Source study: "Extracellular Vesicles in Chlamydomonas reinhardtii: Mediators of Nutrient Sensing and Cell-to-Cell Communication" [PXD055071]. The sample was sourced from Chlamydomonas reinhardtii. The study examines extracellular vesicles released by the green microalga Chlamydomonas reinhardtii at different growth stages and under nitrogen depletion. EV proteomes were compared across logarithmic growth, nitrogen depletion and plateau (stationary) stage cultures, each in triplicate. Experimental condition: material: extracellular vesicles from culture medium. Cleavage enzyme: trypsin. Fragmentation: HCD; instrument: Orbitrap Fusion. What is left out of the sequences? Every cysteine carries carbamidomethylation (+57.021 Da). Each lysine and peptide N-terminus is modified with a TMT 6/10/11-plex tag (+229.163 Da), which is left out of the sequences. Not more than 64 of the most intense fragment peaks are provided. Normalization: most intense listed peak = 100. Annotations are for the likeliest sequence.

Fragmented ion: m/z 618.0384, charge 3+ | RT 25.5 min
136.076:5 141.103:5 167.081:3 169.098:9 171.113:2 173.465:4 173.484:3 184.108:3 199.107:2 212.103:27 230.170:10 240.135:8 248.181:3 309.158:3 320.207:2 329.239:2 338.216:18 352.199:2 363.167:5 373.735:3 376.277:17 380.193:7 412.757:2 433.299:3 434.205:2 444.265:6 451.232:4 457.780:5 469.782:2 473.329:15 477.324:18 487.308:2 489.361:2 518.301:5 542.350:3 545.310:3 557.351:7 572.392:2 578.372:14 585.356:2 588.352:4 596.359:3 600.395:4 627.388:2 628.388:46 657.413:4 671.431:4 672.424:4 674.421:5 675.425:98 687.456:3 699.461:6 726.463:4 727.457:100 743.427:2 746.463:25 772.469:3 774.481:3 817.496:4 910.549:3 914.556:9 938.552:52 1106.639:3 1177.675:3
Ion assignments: 376.277 = y1 +K, 477.324 = y2 +T, 578.372 = y3 +T, 675.425 = y4 +P, 338.216 = y4(2+), 746.463 = y5 +A, 373.735 = y5(2+), 817.496 = y6 +A, 914.556 = y7 +P, 457.780 = y7(2+), 329.239 = b1 +V, 444.265 = b2 +D, 557.351 = b3 +L, 628.388 = b4 +A, 727.457 = b5 +V, 938.552 = b7 +PN, 1106.639 = b9 +PA, 1177.675 = b10 +A, 657.413 = y4-H2O, 600.395 = a4, 699.461 = a5, 141.103 = internal PA-CO, 169.098 = internal PA, 171.113 = internal AV, 184.108 = internal PN-CO, 199.107 = internal PT, 212.103 = internal PN, 240.135 = internal PAA, 309.158 = internal PNP, 380.193 = internal PNPA, 451.232 = internal PNPAA, 230.170 = tag ion
Top candidate: VDLAVPNPAAPTTK (prob. 99%)
Modifications: only the fixed ones; Calculated mass: 1851.0871 Da; Share of listed intensity explained: 83%; Bond coverage: 12 of 13; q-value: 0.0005; Organism: Chlamydomonas reinhardtii; Precursor neutral mass: 1851.093 Da; Order taken from the database: P6-N7